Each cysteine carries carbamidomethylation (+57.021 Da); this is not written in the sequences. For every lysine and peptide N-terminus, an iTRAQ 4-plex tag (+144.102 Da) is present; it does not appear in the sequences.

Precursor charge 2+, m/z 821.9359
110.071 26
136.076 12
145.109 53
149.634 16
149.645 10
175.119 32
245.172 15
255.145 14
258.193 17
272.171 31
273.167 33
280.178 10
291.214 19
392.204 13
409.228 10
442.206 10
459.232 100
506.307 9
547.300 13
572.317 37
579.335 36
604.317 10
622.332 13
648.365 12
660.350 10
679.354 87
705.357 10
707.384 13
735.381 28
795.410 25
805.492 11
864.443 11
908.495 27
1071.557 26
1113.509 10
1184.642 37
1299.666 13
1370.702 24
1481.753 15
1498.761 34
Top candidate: QADLYISEGLHPR
Match probability: 99%
PTMs: only the fixed ones; Monoisotopic mass: 1641.8597 Da; Error: -1.5 ppm; Bond coverage: 10 of 12; Observed mass: 1641.857 Da; Order not fixed by the main ion series: S7-E8, G9-L10
Fragment matches:
- y1, 175.119
- y2, 272.171
- y3, 409.228
- y5, 579.335
- y7, 795.410
- y8, 908.495
- y9, 1071.557
- y10, 1184.642
- y11, 1299.666
- y12, 1370.702
- b1, 273.167
- b3, 459.232
- b4, 572.317
- b5, 735.381
- y2-NH3, 255.145
- y3-NH3, 392.204
- b3-NH3, 442.206
- a1, 245.172
- a5, 707.384
- immonium H, 110.071
- immonium Y, 136.076
- cleaved tag, 145.109

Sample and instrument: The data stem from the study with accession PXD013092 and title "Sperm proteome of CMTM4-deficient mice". Derived from Mus musculus. Experimental condition: material: sperm; itraq mix: Cmtm4 knockout and wild type. The digest was prepared with trypsin. The instrument in this experiment was Q Exactive.